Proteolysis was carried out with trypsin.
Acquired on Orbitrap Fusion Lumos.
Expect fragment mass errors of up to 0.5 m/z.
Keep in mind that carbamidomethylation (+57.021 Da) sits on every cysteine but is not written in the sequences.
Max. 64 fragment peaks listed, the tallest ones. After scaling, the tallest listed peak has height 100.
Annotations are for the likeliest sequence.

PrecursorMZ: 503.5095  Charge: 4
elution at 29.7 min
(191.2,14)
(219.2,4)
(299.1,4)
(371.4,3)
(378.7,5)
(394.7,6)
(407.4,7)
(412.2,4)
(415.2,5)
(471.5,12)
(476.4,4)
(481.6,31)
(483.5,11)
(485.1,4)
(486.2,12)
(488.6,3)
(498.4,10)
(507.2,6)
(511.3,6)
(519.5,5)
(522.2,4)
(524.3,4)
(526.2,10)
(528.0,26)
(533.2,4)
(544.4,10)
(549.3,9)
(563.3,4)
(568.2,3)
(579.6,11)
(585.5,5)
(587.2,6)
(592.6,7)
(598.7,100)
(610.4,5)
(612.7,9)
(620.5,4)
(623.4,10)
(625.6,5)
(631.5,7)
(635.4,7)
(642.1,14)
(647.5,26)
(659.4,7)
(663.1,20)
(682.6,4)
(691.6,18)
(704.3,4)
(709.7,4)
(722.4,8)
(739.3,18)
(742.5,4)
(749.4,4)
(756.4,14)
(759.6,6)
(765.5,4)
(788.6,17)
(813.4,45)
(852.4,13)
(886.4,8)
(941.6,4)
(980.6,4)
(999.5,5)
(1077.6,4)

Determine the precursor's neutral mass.
Computed: 2010.009 Da. Method: (m/z − 1.00728) × 4.

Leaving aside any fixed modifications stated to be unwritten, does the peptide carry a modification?
None to report.

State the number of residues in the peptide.
A total of 19 residues.

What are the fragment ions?
m/z 544.4: y_5
m/z 659.4: y_6
m/z 756.4: y_7
m/z 813.4: y_8
m/z 941.6: y_9
m/z 471.5: y_9^2
m/z 528.0: y_10^2
m/z 585.5: y_11^2
m/z 642.1: y_12^2
m/z 691.6: y_13^2
m/z 788.6: y_15^2
m/z 579.6: y_16^3
m/z 598.7: y_17^3
m/z 647.5: y_18^3
m/z 219.2: b_2
m/z 739.3: y_7-NH3
m/z 191.2: a_2
m/z 526.2: y_15^3 or y_5-H2O

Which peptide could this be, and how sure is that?
- AFGCGHVLDIKGPDGQLAR: secure

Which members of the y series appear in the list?
y5, y6, y7, y8, y9, y10, y11, y12, y13, y15, y16, y17 and y18.

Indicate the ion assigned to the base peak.
Ion y_17^3 is the peak at m/z 598.7: the last 17 residues (GCGHVLDIKGPDGQLAR), charge 3+.

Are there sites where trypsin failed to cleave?
The enzyme failed to cut after K11, giving a count of 1.